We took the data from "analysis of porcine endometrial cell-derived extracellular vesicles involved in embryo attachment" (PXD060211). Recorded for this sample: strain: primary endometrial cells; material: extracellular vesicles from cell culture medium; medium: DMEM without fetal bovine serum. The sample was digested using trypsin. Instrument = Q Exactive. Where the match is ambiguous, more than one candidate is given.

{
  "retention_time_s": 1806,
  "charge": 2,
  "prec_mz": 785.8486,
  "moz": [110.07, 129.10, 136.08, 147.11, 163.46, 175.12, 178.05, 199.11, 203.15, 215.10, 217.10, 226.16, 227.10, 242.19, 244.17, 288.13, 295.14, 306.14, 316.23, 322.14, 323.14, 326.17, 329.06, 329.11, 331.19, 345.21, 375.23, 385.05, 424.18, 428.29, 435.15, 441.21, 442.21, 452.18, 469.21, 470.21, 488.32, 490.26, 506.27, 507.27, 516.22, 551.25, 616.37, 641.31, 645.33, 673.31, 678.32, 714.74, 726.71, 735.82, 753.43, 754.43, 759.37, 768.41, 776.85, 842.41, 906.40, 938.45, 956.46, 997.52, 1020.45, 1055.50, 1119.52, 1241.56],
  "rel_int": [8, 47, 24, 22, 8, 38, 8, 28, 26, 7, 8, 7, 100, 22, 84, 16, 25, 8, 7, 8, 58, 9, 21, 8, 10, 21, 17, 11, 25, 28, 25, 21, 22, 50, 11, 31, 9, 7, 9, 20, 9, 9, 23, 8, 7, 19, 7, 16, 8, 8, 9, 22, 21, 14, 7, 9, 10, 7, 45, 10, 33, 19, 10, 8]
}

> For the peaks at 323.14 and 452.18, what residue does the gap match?
Gap: 129.04 | Match: glutamate (E) | Residue mass: 129.04

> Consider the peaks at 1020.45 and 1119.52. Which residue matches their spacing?
The gap is 99.07, which matches valine (V), residue mass 99.07.

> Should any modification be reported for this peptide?
Yes. Modification list: cyclisation to pyroglutamate on the N-terminus and oxidation on M7.

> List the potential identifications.
[Gln->pyro-Glu]-QNPEVNM[Oxidation]GGHYTPK
ID confidence: 0.99

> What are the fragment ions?
immonium H (110.07); y1-H2O (129.10); immonium Y (136.08); y1 (147.11); y2-H2O (226.16); y2 (244.17); a3 (295.14); b3 (323.14); PEV internal (326.17); y3 (345.21); a4 (424.18); b4-NH3 (435.15); b4 (452.18); y4-H2O (490.26); b5 (551.25); y12-CH4SO++ (641.31); y5 (645.33); y12++ (673.31); y7 (759.37); precursor-H2O++ (776.85); y8-CH4SO (842.41); y8 (906.40); y9-CH4SO (956.46); y9 (1020.45); y10 (1119.52)